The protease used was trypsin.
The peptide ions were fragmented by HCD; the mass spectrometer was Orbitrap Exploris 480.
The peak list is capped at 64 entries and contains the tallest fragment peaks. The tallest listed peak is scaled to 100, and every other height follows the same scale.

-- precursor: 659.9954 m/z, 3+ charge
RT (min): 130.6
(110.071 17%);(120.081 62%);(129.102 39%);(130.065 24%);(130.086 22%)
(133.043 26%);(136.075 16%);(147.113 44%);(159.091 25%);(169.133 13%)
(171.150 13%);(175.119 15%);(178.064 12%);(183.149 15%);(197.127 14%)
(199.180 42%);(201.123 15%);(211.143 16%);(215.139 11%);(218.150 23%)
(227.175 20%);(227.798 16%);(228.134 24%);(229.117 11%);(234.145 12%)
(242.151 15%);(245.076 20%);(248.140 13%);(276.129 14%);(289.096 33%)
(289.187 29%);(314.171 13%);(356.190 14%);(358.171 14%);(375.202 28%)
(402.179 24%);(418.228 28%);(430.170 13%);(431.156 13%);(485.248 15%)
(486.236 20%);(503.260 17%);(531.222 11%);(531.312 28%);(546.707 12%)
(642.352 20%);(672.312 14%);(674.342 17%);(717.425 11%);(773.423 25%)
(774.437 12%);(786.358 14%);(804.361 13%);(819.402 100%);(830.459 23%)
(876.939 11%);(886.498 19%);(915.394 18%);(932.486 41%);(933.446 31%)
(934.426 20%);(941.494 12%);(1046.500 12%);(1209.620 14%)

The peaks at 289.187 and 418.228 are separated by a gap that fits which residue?
It works out to 129.041, which fits glutamate (E) (residue mass 129.043).

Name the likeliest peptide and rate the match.
QFVQWDELLC(cam)QLEAAK
Posterior probability: 99%

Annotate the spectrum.
120.081	imm F
129.102	y1-H2O
130.086	y1-NH3
133.043	imm C(cam)
147.113	y1
159.091	imm W
199.180	LL-CO internal
201.123	y2-NH3
218.150	y2
227.175	LL internal
228.134	VQ internal
242.151	QL internal
245.076	DE internal
248.140	a2
289.096	C(cam)Q internal
289.187	y3
314.171	LEA internal
358.171	b3-NH3
375.202	b3
402.179	LC(cam)Q internal
418.228	y4
430.170	QWD internal
431.156	WDE internal
485.248	b4-H2O
486.236	b4-NH3
503.260	b4
531.222	C(cam)QLE internal
531.312	y5
642.352	y6-NH3
672.312	b5-NH3
786.358	b6-H2O
804.361	b6
819.402	y7
915.394	b7-H2O
932.486	y8
1046.500	b8

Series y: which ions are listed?
y1, y2, y3, y4, y5, y7 and y8.